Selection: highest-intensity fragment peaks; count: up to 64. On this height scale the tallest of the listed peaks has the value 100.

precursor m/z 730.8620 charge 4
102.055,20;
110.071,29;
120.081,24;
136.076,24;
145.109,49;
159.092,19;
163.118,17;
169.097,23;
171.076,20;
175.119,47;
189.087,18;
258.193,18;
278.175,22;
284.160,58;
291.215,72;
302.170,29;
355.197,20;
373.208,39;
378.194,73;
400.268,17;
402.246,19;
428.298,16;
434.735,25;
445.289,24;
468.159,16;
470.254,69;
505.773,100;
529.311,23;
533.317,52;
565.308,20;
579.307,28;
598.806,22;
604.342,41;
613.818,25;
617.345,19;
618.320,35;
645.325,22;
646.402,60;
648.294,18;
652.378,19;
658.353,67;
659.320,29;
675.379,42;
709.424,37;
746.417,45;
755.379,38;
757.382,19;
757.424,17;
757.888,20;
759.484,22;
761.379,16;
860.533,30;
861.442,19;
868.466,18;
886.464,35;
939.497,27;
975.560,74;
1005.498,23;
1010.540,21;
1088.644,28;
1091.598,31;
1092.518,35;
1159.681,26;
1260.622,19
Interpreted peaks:
102.055 imm. E
110.071 imm. H
120.081 imm. F
145.109 intact tag
169.097 int. PA
175.119 y1
258.193 b1
378.194 b6^2
434.735 b7^2
470.254 b8^2
505.773 b9^2
579.307 b10^2
604.342 y5
618.320 b5
658.353 y6-17
659.320 b11^2
675.379 y6
746.417 y7
755.379 b6
757.382 b13-18^2
757.888 b13-18^2 M+1
861.442 y8
868.466 b7
939.497 b8
1005.498 y10
1010.540 b9
1092.518 y11
1260.622 y13
Top candidate: (+144.10)-LSSGEHIAAFC(+57.02)LTEPASGSDAASIQTR, 99%
PTMs: an iTRAQ 4-plex tag on the N-terminus and carbamidomethylation on C11
Elemental formula: C120[13C]3H198N35[15N]O44S
Monoisotopic mass: 2919.4154 Da
Error: +1.2 ppm
Bond coverage: 16 of 26
Source protein: Complex I assembly factor ACAD9, mitochondrial (Acad9, Q8JZN5)
Residues: 173-199
Protein's organism: Mus musculus
Measured neutral mass: 2919.419 Da
Residues whose order the peaks leave open: S2-E5, L12-E14, P15-A16, G18-S19, S23-T26

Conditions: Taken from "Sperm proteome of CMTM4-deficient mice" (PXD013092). organism=Mus musculus. The sample: material: sperm; itraq mix: Cmtm4 knockout and wild type. Digested with trypsin. The mass spectrometer used for acquisition was Q Exactive.